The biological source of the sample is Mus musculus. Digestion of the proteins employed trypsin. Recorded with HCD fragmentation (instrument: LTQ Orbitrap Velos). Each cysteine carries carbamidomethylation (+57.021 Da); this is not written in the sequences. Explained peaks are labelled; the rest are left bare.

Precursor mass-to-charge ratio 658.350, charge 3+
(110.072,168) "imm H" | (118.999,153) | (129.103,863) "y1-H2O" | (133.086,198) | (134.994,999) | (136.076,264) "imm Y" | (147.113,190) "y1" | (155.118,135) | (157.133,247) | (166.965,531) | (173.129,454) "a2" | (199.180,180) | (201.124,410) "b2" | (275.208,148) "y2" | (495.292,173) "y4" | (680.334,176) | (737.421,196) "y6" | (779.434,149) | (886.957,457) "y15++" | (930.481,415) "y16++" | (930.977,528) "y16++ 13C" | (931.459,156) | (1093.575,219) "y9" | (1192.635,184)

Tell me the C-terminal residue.
Lysine, i.e. K.

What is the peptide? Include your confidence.
LSSELNHVQEVLEGYKK
Estimated confidence: 99%
Other contenders: none close